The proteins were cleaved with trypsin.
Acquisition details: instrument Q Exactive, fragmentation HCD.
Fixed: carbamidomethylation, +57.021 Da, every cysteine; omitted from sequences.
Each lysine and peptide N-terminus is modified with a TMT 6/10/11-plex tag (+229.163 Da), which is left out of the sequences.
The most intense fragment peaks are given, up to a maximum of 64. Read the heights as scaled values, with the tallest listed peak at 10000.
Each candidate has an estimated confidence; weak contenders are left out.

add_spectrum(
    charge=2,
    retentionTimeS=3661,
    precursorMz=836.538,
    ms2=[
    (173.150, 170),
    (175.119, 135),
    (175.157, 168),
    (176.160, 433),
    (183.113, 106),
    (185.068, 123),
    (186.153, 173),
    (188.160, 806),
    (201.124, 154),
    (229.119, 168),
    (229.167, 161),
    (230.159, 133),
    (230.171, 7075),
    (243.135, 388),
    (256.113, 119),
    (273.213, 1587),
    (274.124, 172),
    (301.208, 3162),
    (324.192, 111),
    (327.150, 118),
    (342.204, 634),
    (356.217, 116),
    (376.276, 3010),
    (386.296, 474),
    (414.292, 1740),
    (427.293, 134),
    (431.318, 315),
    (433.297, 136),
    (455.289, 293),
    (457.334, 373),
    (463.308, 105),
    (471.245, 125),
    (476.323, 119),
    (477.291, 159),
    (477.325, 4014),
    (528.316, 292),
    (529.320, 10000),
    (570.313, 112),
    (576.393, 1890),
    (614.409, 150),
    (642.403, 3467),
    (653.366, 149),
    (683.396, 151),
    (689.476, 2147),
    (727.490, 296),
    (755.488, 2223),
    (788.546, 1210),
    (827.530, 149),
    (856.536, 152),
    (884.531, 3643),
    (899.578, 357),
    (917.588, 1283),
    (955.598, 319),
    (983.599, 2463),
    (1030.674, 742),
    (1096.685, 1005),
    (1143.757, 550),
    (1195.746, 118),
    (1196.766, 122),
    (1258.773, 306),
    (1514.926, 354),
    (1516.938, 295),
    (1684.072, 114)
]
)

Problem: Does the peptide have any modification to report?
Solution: Nope.

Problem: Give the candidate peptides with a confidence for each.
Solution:
1. ALDLIEVLVTK (99%)

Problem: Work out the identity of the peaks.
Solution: 183.11 [internal VT-H2O] | 201.12 [internal VT] | 229.12 [internal LD] | 230.17 [intact tag] | 243.14 [internal IE] | 273.21 [a(1)] | 301.21 [b(1)] | 342.20 [internal LDL] | 356.22 [internal LIE] | 376.28 [y(1)] | 386.30 [a(2)] | 414.29 [b(2)] | 455.29 [internal LDLI] | 471.25 [internal DLIE] | 477.33 [y(2)] | 529.32 [b(3)] | 576.39 [y(3)] | 614.41 [a(4)] | 642.40 [b(4)] | 689.48 [y(4)] | 727.49 [a(5)] | 755.49 [b(5)] | 788.55 [y(5)] | 827.53 [p-H2O++] | 856.54 [a(6)] | 884.53 [b(6)] | 899.58 [y(6)-H2O] | 917.59 [y(6)] | 955.60 [a(7)] | 983.60 [b(7)] | 1030.67 [y(7)] | 1096.69 [b(8)] | 1143.76 [y(8)] | 1195.75 [b(9)] | 1258.77 [y(9)]

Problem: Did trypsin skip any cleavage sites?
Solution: The peptide contains none.